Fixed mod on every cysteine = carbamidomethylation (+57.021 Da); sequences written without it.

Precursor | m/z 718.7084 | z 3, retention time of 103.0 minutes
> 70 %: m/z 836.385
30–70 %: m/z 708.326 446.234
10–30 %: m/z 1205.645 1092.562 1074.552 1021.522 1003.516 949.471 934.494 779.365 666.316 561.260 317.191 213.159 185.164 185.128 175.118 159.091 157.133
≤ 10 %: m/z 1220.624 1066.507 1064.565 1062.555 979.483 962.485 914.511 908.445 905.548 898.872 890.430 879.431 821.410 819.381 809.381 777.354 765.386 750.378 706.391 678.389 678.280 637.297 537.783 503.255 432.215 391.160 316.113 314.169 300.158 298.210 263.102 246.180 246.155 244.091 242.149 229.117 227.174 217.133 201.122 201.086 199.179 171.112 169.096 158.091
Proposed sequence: ALIVDGHDLSALLGAFDEAAR (99%)
Modifications: none
Precursor mass error: -3.9 ppm
Bonds covered: 17 of 20
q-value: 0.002
Organism: Nitrospira moscoviensis
Peptide ends: one end was not made by the enzyme
Stretches of unproven order: A1-L2, D5-H7
Fragment annotation: y1+ at 175.118, y2+ at 246.155, y3+ at 317.191, y4+ at 446.234, y5+ at 561.260, y6+ at 708.326, y7+ at 779.365, y8+ at 836.385, y9+ at 949.471, y10+ at 1062.555, y12+ at 1220.624, y17++ at 879.431, b2+ at 185.128, b3+ at 298.210, b7+ at 706.391, b8+ at 821.410, b9+ at 934.494, b10+ at 1021.522, b11+ at 1092.562, b12+ at 1205.645, y1-NH3+ at 158.091, b10-H2O+ at 1003.516, b11-H2O+ at 1074.552, b11-H2O++ at 537.783, a2+ at 157.133, a7+ at 678.389, a11+ at 1064.565, int. LG at 171.112, int. IV-CO at 185.164, int. LI-CO at 199.179, int. EA at 201.086, int. LS at 201.122, int. IV at 213.159, int. LI at 227.174, int. DL at 229.117, int. LGA at 242.149, int. FD at 263.102, int. DEA at 316.113, int. GAFD at 391.160

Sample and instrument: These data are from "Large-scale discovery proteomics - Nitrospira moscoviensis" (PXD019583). Sample origin: Nitrospira moscoviensis. The sample: run type: fraction series; strain: M-1; genome: NZ_CP011801.1; material: cells; medium: NOB mineral salts medium with nitrite; setting: membrane bioreactor, steady state; extract: soluble protein fraction, high pH reversed-phase fractionated; fraction: high pH fraction 8. Proteins were cut into peptides with trypsin. Instrument used: Q Exactive.